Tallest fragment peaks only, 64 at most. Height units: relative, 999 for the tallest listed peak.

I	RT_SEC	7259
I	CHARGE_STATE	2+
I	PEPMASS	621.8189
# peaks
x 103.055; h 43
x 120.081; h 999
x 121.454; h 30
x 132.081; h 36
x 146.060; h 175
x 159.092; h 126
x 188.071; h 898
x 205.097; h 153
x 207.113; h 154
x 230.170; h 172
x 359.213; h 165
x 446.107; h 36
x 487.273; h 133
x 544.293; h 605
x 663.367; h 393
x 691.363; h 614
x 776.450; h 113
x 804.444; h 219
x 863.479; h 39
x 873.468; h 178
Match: (+229.16)-EQGFLSFW 0.99
Formula: C58[13C]4H84N11[15N]O15 | Calculated monoisotopic mass: 1241.6284 Da | Error: -4.1 ppm | Explained intensity: 73% | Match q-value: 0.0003 | Neutral mass: 1241.623 Da
Fragment assignments:
120.081: Imm-F
159.092: Imm-W
205.097: y1
230.170: whole tag
359.213: b1
487.273: b2
544.293: b3
663.367: a4
691.363: b4
776.450: a5
804.444: b5
873.468: b6-H2O

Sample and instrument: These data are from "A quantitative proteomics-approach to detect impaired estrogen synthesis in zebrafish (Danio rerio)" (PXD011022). Source species: Danio rerio. Recorded for this sample: material: liver; time: 21 days exposure. Proteins were subjected to digestion with trypsin. These spectra were measured on Q Exactive.